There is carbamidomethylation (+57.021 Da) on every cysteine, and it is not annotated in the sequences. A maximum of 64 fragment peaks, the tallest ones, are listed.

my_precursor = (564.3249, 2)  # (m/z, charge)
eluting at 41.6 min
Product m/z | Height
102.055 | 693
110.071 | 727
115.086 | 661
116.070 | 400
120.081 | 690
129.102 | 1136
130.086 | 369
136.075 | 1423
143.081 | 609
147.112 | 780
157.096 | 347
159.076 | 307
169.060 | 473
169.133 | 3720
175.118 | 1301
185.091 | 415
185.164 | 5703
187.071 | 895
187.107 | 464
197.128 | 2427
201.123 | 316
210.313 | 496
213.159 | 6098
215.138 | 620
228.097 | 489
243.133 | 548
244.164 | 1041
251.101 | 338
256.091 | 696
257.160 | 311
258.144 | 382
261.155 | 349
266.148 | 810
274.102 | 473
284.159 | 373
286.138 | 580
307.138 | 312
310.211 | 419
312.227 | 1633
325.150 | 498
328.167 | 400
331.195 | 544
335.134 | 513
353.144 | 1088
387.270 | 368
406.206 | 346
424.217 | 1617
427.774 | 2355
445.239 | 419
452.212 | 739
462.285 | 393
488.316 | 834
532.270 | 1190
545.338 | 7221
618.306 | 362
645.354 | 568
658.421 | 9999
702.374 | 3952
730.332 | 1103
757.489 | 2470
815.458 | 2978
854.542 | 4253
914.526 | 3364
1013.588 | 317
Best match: EGSPVLGTIVR (prob. 0.99)
Modifications: none
Chemical formula: C49H86N14O16
Explained intensity: 42%
Bonds covered: 8 of 10
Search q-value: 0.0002
From protein: Uncharacterized protein LOC116299336 (LOC116299336, A0A6P8I9C2)
Location: 367-377
Precursor neutral mass: 1126.635 Da
Order taken from the database: E1-G2, I9-V10
Interpreted peaks: y1 (175.12) | y3 (387.27) | y4 (488.32) | y5 (545.34) | y6 (658.42) | y7 (757.49) | y8 (854.54) | y8^2 (427.77) | b2 (187.07) | b3 (274.10) | y2-NH3 (257.16) | y9-H2O^2 (462.29) | b2-H2O (169.06) | b3-H2O (256.09) | b4-H2O (353.14) | b5-H2O (452.21) | a1 (102.06) | a2 (159.08) | internal-SPV-H2O (266.15) | internal-SPV (284.16) | internal-PVL (310.21)

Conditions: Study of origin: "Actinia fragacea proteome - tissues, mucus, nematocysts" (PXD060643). The sample was prepared from Actinia fragacea. Conditions of this sample: extract: SDT buffer protein extract, trypsin digest. The proteins underwent trypsin digestion. The data come from Q Exactive HF.